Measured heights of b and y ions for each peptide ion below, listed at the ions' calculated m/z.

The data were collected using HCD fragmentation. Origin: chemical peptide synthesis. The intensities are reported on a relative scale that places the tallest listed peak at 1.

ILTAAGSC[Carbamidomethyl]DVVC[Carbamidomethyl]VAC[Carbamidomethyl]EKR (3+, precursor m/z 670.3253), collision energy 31
175.1190: 0.270 <y1>
227.1754: 0.620 <b2>
303.2139: 0.160 <y2>
328.2231: 0.130 <b3>
332.1658: 0.040 <y5++>
432.2565: 0.040 <y3>
461.7153: 0.040 <y7++>
511.2495: 0.100 <y8++>
592.2872: 0.280 <y4>
663.3243: 0.530 <y5>
698.3125: 0.180 <y11++>
741.8286: 0.190 <y12++>
770.3392: 0.560 <y13++>
805.8578: 0.760 <y14++>
841.3764: 0.430 <y15++>
891.9002: 0.860 <y16++>
922.4233: 1.000 <y7>
948.4423: 0.120 <y17++>
1021.4918: 0.700 <y8>
1120.5602: 0.200 <y9>
1235.5872: 0.140 <y10>
1395.6178: 0.080 <y11>

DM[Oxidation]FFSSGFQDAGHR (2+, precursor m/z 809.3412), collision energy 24
175.1190: 0.210 <y1>
263.0696: 1.000 <b2>
312.1779: 0.100 <y2>
369.1993: 0.240 <y3>
410.1380: 0.970 <b3>
440.2365: 0.360 <y4>
487.7256: 0.020 <y9++>
531.2416: 0.080 <y10++>
555.2634: 0.230 <y5>
557.2064: 0.290 <b4>
604.7758: 0.160 <y11++>
644.2385: 0.130 <b5>
678.3100: 0.630 <y12++>
683.3220: 0.260 <y6>
731.2705: 0.040 <b6>
751.8277: 0.340 <y13++>
788.2920: 0.040 <b7>
830.3904: 0.180 <y7>
887.4119: 0.500 <y8>
935.3604: 0.040 <b8>
974.4438: 0.550 <y9>
1061.4760: 0.990 <y10>
1063.4189: 0.020 <b9>
1178.4459: 0.030 <b10>
1208.5443: 0.450 <y11>
1249.4830: 0.020 <b11>
1306.5045: 0.010 <b12>
1355.6127: 0.240 <y12>
1443.5634: 0.050 <b13>

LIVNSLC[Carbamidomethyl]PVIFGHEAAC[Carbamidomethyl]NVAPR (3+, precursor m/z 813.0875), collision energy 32
175.1190: 0.100 <y1>
227.1754: 0.890 <b2>
272.1717: 0.170 <y2>
326.2438: 0.070 <b3>
442.2773: 0.050 <y4>
562.7669: 0.060 <y10++>
591.2776: 0.040 <y11++>
664.8118: 0.090 <y12++>
716.3508: 0.080 <y6>
721.3539: 0.200 <y13++>
770.8881: 0.040 <y14++>
787.3879: 0.130 <y7>
819.4145: 1.000 <y15++>
858.4250: 0.270 <y8>
899.4298: 0.550 <y16++>
955.9718: 0.160 <y17++>
987.4677: 0.280 <y9>
999.4879: 0.280 <y18++>
1056.5093: 0.280 <y19++>
1106.0435: 0.270 <y20++>
1124.5266: 0.220 <y10>
1181.5480: 0.490 <y11>
1328.6165: 0.630 <y12>
1441.7004: 0.240 <y13>
1637.8217: 0.380 <y15>
1797.8523: 0.060 <y16>

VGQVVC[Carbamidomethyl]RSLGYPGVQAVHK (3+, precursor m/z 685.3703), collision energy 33
147.1128: 0.100 <y1>
157.0972: 0.110 <b2>
284.1717: 0.380 <y2>
285.1557: 0.430 <b3>
383.2401: 0.070 <y3>
384.2242: 0.110 <b4>
418.2429: 0.950 <y8++>
454.2773: 0.100 <y4>
499.7745: 0.030 <y9++>
500.2738: 0.030 <b9++>
528.7845: 0.030 <b10++>
582.3358: 0.110 <y5>
681.4042: 0.040 <y6>
738.4257: 0.300 <y7>
786.4092: 0.270 <y14++>
835.4785: 1.000 <y8>
835.9434: 0.630 <y15++>
885.4776: 0.560 <y16++>
885.9696: 0.390 <b17++>
949.5069: 0.090 <y17++>
978.0176: 0.390 <y18++>
999.5404: 0.100 <b9>
1055.5632: 0.120 <y10>
1056.5619: 0.500 <b10>
1219.6252: 0.430 <b11>

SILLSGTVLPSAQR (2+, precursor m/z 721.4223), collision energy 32
175.1190: 0.110 <y1>
201.1234: 0.650 <b2>
303.1775: 0.020 <y2>
314.2074: 0.720 <b3>
374.2146: 0.010 <y3>
427.2915: 0.060 <b4>
461.2467: 0.040 <y4>
514.3235: 0.040 <b5>
558.2994: 0.930 <y5>
564.8222: 0.010 <y11++>
571.3450: 0.040 <b6>
671.3835: 0.550 <y6>
672.3926: 0.160 <b7>
770.4519: 0.300 <y7>
771.4611: 0.100 <b8>
871.4996: 0.200 <y8>
928.5211: 0.580 <y9>
1015.5531: 1.000 <y10>
1128.6372: 0.280 <y11>
1241.7212: 0.090 <y12>

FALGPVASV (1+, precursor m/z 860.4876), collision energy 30
205.1183: 0.040 <y2>
219.1128: 0.240 <b2>
276.1554: 0.160 <y3>
332.1969: 0.070 <b3>
389.2183: 0.190 <b4>
472.2766: 1.000 <y5>
486.2711: 0.100 <b5>
529.2980: 0.480 <y6>
585.3395: 0.310 <b6>
642.3821: 0.220 <y7>
656.3766: 0.250 <b7>
713.4192: 0.020 <y8>
743.4086: 0.050 <b8>

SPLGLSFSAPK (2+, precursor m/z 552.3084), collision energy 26
147.1128: 0.040 <y1>
185.0921: 0.320 <b2>
244.1656: 0.290 <y2>
298.1761: 0.220 <b3>
315.2027: 0.060 <y3>
355.1976: 0.180 <b4>
375.2133: 0.010 <y7++>
402.2347: 0.090 <y4>
460.2660: 0.100 <y9++>
468.2816: 0.170 <b5>
508.7924: 0.680 <y10++>
549.3031: 0.220 <y5>
555.3137: 0.050 <b6>
636.3351: 0.530 <y6>
702.3821: 0.030 <b7>
749.4192: 0.220 <y7>
789.4141: 0.030 <b8>
806.4407: 1.000 <y8>
860.4512: 0.080 <b9>
919.5247: 0.490 <y9>
1016.5775: 0.010 <y10>